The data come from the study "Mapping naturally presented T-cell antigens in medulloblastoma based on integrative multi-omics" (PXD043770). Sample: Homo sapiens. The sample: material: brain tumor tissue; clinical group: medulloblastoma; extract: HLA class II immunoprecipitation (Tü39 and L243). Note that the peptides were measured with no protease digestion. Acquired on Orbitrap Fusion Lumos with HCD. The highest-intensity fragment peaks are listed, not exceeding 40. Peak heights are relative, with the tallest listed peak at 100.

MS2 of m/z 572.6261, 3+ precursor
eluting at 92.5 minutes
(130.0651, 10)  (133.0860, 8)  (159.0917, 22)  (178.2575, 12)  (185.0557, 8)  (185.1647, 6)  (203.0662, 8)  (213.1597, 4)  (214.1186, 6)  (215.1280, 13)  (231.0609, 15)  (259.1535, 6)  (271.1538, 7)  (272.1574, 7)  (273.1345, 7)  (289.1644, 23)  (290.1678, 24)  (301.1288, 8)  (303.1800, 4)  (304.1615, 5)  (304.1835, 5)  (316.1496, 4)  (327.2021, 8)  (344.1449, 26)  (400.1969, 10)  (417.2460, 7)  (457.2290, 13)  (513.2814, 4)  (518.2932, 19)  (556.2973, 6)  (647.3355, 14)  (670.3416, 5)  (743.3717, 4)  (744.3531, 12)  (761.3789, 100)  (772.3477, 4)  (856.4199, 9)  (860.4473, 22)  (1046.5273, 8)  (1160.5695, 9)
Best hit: DDIIVNWVNETLRE (prob. 99%)
Mods: none
Theoretical neutral mass: 1714.8526 Da
Precursor mass error: +2.2 ppm
Intensity explained: 73%
Protein match: Plastin-2 (LCP1, P13796)
Neutral mass: 1714.856 Da
Residues the ladder does not order: R13-E14
Fragment annotation: {"304.1615": "y2 +RE", "417.2460": "y3 +L", "518.2932": "y4 +T", "647.3355": "y5 +E", "761.3789": "y6 +N", "860.4473": "y7 +V", "1046.5273": "y8 +W", "1160.5695": "y9 +N", "231.0609": "b2 +DD", "344.1449": "b3 +I", "457.2290": "b4 +I", "556.2973": "b5 +V", "670.3416": "b6 +N", "856.4199": "b7 +W", "743.3717": "y6-H2O", "744.3531": "y6-NH3", "203.0662": "a2", "316.1496": "a3", "185.1647": "internal IV-CO", "213.1597": "internal IV", "214.1186": "internal VN", "273.1345": "internal NW-CO", "301.1288": "internal NW", "327.2021": "internal IVN", "400.1969": "internal VNW", "513.2814": "internal IVNW", "159.0917": "immonium W"}